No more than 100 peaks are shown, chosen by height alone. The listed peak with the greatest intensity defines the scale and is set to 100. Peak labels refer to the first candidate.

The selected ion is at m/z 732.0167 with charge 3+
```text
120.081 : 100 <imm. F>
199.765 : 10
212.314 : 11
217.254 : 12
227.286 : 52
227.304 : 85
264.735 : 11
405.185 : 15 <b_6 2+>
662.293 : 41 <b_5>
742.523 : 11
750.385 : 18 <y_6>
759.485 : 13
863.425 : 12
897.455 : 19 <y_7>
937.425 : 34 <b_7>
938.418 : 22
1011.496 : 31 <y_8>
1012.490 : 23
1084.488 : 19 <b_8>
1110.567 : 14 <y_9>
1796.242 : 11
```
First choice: REFDNFQFVNFTEIMTR
Probability correct: 0.90
Mass error: -1.4 ppm | Backbone bonds with an ion: 7 of 16

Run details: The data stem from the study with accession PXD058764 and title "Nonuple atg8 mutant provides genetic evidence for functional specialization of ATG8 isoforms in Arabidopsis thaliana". This sample is of Arabidopsis thaliana origin. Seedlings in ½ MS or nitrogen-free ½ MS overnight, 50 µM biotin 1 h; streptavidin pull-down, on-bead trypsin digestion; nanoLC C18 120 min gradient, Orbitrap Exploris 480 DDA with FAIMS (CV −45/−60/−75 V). Experimental condition: strain: Col-0; material: seedlings, 7-day-old; extract: streptavidin pull-down of biotinylated proteins, on-bead trypsin digest. Digested with trypsin. Fragmentation was carried out by HCD, with Orbitrap Exploris 480 as the instrument.